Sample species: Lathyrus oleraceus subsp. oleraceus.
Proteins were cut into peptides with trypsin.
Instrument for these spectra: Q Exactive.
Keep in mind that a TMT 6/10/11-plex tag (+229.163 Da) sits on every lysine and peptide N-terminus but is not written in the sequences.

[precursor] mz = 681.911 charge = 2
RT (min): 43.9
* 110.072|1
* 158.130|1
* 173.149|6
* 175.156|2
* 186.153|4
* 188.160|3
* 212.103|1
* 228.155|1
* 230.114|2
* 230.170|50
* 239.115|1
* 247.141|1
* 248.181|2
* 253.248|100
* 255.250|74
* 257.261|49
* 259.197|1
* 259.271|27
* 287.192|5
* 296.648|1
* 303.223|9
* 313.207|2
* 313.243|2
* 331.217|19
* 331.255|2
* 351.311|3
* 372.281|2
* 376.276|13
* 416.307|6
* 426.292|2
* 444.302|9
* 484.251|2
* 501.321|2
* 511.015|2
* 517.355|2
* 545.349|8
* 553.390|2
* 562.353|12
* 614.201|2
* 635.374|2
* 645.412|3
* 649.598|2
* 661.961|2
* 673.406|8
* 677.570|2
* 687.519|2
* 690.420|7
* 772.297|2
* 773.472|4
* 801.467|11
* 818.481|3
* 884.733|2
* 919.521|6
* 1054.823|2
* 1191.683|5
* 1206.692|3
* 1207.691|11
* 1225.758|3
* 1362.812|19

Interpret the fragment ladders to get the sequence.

Precursor (2+) at m/z 681.911: neutral mass 1361.807 Da.

y series, read from the C-terminus, beginning at water plus a proton (19.018):
y1 376.276: +357.258 = K(+229.16)
y2 562.353: +186.077 = W
y3 690.420: +128.067 = Q
y5 919.521: +229.101 = tentatively Q + T, order unknown
The last y ion falls 443.29 short of MH+, which corresponds to tentatively L/I + T, after taking off the terminal +229.16, order unknown

For the b series, read from the N-terminus and start from a proton (1.007):
b1 331.217: +330.210 = T with the terminal +229.16
b2 444.302: +113.085 = L/I
b3 545.349: +101.047 = T
b4 673.406: +128.057 = Q
b5 801.467: +128.061 = Q
Beyond the last b ion, up to the whole peptide (MH+, less water): 543.34 = tentatively K(+229.16) + W, order unknown

It matches TITQQWK, which is 1361.807 Da by calculation. The masses do not tell L from I, so that choice is not read from the ladders.

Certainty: 99%
Annotation: 230.17 tag ion; 303.22 a1; 331.22 b1; 376.28 y1; 416.31 a2; 426.29 b2-H2O; 444.30 b2; 517.36 a3; 545.35 b3; 562.35 y2; 645.41 a4; 673.41 b4; 690.42 y3; 773.47 a5; 801.47 b5; 919.52 y5; 1362.81 parent